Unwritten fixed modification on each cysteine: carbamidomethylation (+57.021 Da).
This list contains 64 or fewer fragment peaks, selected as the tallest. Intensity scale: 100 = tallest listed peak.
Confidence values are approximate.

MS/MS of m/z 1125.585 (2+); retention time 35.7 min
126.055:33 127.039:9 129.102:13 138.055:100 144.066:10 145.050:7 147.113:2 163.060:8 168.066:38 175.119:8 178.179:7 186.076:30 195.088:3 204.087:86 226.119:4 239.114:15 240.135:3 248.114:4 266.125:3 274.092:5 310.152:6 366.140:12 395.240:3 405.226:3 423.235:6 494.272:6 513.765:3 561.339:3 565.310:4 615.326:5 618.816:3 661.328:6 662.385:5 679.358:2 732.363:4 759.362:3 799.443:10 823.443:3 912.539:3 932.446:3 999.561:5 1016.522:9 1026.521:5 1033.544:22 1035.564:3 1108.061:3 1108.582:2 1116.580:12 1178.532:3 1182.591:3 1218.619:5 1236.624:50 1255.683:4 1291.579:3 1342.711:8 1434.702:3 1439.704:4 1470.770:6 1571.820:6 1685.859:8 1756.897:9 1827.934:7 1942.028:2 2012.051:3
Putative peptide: HTALAANTQSQQSIHTTTLAR
P(correct): 99%
Modifications: none | Cleavages seen: 14 of 20 | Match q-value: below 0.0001 | From protein: WD repeat-containing protein 7 (Wdr7, Q920I9) | Location: 1280-1300 | Observed mass: 2249.155 Da | Order taken from the database: H1-T2, S13-I14, T17-A20
Annotation: 175.119 (y1); 239.114 (b2); 310.152 (b3); 395.240 (a4); 405.226 (b4-18); 423.235 (b4); 494.272 (b5); 561.339 (y5); 565.310 (b6); 662.385 (y6); 679.358 (b7); 799.443 (y7); 999.561 (y9); 1116.580 (precursor-18^2+); 1255.683 (y11); 1342.711 (y12); 1434.702 (b14-17); 1470.770 (y13); 1571.820 (y14); 1685.859 (y15); 1756.897 (y16); 1827.934 (y17); 2012.051 (y19)

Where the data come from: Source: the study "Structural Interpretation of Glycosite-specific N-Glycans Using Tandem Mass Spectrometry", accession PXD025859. Sample conditions: organism: Mus musculus; material: brain; treatment: untreated; extract: MAX glycopeptide enrichment. The protease here was trypsin. Mass spectrometer Orbitrap Fusion Lumos, fragmentation HCD.